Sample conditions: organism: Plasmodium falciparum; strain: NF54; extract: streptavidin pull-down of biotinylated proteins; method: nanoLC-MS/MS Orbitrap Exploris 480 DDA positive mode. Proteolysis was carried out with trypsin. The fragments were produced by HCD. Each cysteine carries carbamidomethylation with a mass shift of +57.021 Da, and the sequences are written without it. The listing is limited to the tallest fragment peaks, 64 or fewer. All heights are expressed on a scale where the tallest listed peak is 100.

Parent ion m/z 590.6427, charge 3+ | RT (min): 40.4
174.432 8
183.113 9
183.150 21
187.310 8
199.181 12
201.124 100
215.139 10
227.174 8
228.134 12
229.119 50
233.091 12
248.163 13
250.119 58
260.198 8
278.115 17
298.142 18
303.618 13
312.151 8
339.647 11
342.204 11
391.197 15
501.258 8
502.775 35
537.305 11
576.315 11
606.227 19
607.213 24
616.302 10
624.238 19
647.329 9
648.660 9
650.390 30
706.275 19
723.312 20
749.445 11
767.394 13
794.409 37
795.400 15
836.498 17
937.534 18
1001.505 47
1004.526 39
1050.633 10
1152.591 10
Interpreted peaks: y5 at 647.329, y6 +F at 794.409, y8 +PI at 1004.526, y8 2+ at 502.775, y9 2+ +F at 576.315, b2 +NY at 278.115, b3 +L at 391.197, y4-NH3 at 501.258, a2 at 250.119, internal-LDI at 342.204, internal-PIFEE at 616.302
First choice: NYLDIFPIFEENKK [good]
Formula: C84H124N18O24; Theoretical neutral mass: 1768.9036 Da; Error: +1.5 ppm; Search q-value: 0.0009; Order not fixed by the main ion series: N1-Y2, D4-I5, P7-I8, E10-K14